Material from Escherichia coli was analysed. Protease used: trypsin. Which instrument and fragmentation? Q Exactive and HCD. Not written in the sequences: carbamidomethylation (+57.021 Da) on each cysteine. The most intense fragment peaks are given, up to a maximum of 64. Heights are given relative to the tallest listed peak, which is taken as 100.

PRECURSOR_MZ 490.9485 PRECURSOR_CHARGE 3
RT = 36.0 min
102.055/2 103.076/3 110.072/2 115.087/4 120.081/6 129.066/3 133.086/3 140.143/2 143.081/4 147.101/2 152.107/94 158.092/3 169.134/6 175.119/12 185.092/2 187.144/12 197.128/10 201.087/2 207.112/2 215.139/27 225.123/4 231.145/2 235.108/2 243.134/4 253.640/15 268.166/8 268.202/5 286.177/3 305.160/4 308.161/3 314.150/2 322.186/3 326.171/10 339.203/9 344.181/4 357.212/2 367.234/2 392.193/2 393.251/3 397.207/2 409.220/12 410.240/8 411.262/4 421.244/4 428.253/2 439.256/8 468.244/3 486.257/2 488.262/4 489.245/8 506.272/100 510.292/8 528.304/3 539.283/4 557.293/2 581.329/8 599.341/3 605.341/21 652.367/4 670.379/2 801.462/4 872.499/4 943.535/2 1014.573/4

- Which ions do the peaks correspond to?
  175.119 y(1) +R | 322.186 y(2) +F | 409.220 y(3) +S | 506.272 y(4) +P | 253.640 y(4)^2+ | 605.341 y(5) +V | 801.462 y(6) +K[Crotonyl] | 872.499 y(7) +A | 943.535 y(8) +A | 1014.573 y(9) +A | 410.240 y(11)^3+ +TI | 243.134 b(2) +EI | 344.181 b(3) +T | 528.304 b(5) +IA | 599.341 b(6) +A | 670.379 b(7) +A | 158.092 y(1)-NH3 | 305.160 y(2)-NH3 | 392.193 y(3)-NH3 | 488.262 y(4)-H2O | 489.245 y(4)-NH3 | 225.123 b(2)-H2O | 326.171 b(3)-H2O | 439.256 b(4)-H2O | 510.292 b(5)-H2O | 581.329 b(6)-H2O | 652.367 b(7)-H2O | 102.055 a(1) | 215.139 a(2) | 115.087 int(AA-CO) | 143.081 int(AA) | 169.134 int(VP-CO) | 185.092 int(PS) | 197.128 int(VP) | 207.112 int(SF-CO) | 235.108 int(SF) | 268.166 int(AK[Crotonyl]) | 286.177 int(TIA) | 339.203 int(AAK[Crotonyl]) | 357.212 int(TIAA) | 367.234 int(AK[Crotonyl]V) | 393.251 int(K[Crotonyl]VP) | 120.081 F immonium

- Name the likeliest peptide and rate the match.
  EITIAAAK[Crotonyl]VPSFR
Conf.: 0.99